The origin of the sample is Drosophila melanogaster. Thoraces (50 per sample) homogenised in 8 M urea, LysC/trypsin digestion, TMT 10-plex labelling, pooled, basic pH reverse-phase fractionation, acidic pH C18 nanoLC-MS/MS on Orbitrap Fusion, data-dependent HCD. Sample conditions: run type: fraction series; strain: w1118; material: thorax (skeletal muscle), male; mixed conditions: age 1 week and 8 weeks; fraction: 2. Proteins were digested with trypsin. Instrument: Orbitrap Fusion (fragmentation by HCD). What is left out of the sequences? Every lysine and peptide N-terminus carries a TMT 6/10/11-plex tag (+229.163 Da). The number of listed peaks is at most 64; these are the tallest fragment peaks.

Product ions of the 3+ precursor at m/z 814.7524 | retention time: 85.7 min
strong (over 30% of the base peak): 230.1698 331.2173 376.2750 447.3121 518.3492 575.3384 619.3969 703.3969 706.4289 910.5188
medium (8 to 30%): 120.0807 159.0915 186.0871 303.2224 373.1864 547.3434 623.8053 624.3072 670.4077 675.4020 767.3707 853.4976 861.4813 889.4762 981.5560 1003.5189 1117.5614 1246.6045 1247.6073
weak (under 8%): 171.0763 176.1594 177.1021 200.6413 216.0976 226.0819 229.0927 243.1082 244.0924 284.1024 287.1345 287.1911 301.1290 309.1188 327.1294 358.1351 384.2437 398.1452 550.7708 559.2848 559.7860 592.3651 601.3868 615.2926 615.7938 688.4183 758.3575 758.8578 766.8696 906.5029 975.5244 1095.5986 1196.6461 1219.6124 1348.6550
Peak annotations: y1 at 376.2750; y2 at 447.3121; y3 at 518.3492; y4 at 619.3969; y5 at 706.4289; y6 at 853.4976; y7 at 910.5188; y8 at 981.5560; y9 at 1095.5986; y10 at 1196.6461; b1 at 331.2173; b3 at 575.3384; b4 at 703.3969; b5 at 889.4762; b6 at 1003.5189; b7 at 1117.5614; b8 at 1246.6045; y4-H2O at 601.3868; y5-H2O at 688.4183; a1 at 303.2224; a3 at 547.3434; a4 at 675.4020; a5 at 861.4813; a6 at 975.5244; int NA at 186.0871; int TN at 216.0976; int NE-H2O at 226.0819; int NN at 229.0927; int NAG at 243.1082; int NE at 244.0924; int TNA at 287.1345; int WN at 301.1290; int NNE at 358.1351; int PFQ at 373.1864; imm F at 120.0807; imm W at 159.0915; intact tag at 230.1698; b8 isotope at 1247.6073
Leading candidate: TPFQWNNETNAGFSTAAK (secure, 99%)
Mods: only the fixed ones
Chemical formula: C104[13C]8H166N26[15N]2O33
Share of listed intensity explained: 86%
Bond coverage: 16 of 17